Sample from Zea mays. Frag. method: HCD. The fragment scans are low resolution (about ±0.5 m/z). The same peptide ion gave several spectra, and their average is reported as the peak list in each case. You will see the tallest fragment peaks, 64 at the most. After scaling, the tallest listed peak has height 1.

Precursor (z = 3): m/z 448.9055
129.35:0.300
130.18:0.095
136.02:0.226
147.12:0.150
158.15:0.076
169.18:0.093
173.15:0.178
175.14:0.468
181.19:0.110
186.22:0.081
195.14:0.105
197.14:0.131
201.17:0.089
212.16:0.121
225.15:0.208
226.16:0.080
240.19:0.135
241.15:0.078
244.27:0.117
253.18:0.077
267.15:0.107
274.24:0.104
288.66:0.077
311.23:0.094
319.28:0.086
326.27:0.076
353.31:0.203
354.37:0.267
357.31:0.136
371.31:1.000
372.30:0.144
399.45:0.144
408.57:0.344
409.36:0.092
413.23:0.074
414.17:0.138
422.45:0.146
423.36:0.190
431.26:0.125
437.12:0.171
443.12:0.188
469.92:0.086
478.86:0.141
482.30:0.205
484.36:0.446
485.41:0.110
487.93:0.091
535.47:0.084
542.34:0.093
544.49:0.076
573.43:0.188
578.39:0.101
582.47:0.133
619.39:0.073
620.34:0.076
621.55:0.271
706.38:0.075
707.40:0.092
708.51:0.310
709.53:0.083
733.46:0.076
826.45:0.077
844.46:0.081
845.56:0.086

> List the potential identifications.
QEIEHSHLPVR
Reliability: 99%

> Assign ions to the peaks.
[(158.15, "y1-NH3"), (175.14, "y1"), (186.22, "y3 2+ or b3 2+"), (240.19, "b2-H2O"), (274.24, "y2"), (311.23, "y5 2+"), (319.28, "b5 2+"), (353.31, "y3-H2O or b3-H2O"), (371.31, "y3 or b3"), (422.45, "b7-H2O 2+"), (423.36, "y7 2+"), (431.26, "b7 2+"), (443.12, "prec-H2O 3+"), (478.86, "b8-H2O 2+ or y8-H2O 2+"), (482.30, "b4-H2O"), (484.36, "y4"), (485.41, "y4 13C"), (487.93, "b8 2+ or y8 2+"), (544.49, "y9 2+"), (619.39, "b5-H2O"), (620.34, "b5-NH3"), (621.55, "y5"), (706.38, "b6-H2O"), (708.51, "y6"), (709.53, "y6 13C"), (845.56, "y7")]

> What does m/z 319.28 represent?
You are looking at b5 2+ at m/z 319.28, which corresponds to the first 5 residues (QEIEH), charge 2+.

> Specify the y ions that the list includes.
y1, y2, y4, y5, y6, y7 and y9.

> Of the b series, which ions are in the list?
b5 and b7.